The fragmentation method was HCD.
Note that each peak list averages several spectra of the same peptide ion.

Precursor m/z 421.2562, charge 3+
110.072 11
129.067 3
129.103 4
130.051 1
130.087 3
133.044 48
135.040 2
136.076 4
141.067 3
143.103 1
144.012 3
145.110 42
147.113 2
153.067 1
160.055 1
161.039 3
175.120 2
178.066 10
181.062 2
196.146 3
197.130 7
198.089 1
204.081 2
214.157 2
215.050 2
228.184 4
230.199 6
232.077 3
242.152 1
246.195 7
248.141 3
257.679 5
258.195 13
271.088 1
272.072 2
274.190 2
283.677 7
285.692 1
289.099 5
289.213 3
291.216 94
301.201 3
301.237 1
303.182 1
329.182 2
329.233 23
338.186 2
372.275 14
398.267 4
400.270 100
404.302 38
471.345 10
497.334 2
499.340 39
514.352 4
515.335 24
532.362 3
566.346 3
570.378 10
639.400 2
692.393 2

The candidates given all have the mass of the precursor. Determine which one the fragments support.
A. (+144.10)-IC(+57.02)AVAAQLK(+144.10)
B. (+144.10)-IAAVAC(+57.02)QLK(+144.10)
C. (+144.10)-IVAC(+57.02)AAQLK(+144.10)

B fits best. Count of matched b and y ions: 4 for A, 9 for B and 4 for C.

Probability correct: 99%
Peak assignments:
133.044	C(cam) immonium
145.110	whole tag
204.081	AC(+57.02)-CO internal
214.157	QL-CO internal
230.199	a1+
232.077	AC(+57.02) internal
242.152	QL internal
258.195	b1+
274.190	y1-NH3+
289.099	C(+57.02)Q internal
291.216	y1+
301.237	a2+
329.233	b2+
338.186	y4-NH3++
372.275	a3+
400.270	b3+
404.302	y2+
471.345	a4+
499.340	b4+
514.352	y3-H2O+
515.335	y3-NH3+
532.362	y3+
570.378	b5+
692.393	y4+